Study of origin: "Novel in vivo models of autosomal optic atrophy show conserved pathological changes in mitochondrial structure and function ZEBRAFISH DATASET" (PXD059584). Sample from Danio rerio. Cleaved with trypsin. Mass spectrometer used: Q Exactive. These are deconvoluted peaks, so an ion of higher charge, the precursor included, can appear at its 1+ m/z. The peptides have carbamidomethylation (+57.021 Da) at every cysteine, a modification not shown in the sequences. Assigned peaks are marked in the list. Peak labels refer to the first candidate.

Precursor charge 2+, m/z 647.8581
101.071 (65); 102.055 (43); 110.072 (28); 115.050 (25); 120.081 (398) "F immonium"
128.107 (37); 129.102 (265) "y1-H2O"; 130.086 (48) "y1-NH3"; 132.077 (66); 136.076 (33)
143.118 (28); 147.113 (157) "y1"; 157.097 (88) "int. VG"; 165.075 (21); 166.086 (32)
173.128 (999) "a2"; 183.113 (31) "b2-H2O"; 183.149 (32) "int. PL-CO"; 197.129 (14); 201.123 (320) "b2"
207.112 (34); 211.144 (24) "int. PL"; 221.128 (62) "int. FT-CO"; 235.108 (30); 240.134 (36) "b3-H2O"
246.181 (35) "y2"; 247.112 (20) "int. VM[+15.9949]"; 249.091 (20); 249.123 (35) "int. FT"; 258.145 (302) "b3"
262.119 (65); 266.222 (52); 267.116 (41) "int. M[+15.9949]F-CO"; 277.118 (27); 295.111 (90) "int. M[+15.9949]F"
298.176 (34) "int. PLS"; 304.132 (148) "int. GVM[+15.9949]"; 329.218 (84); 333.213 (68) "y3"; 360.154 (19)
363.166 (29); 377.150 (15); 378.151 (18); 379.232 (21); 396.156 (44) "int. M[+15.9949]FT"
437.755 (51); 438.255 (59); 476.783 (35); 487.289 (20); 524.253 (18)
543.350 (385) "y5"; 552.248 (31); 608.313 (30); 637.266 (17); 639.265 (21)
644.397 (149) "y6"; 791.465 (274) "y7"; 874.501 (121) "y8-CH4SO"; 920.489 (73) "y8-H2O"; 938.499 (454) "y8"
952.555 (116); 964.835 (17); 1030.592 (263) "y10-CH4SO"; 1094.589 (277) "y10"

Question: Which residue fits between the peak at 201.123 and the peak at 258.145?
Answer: The observed gap, 57.022, agrees with the residue mass of glycine (G), 57.021.

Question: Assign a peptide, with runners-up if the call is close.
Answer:
1. TVGVM[+15.9949]FTPLSVK 99%

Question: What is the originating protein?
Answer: Eukaryotic translation initiation factor 3 subunit F (eif3f, A0A8M1NXK7), residues 143 to 154.

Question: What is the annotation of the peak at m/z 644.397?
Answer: Peak at m/z 644.397, assigned y6: the last 6 residues (TPLSVK), charge 1+.

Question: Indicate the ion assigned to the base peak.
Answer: mz=173.128; ion=a2; description=the first 2 residues (TV), charge 1+, minus CO

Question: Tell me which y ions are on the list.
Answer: y1, y2, y3, y5, y6, y7, y8 and y10.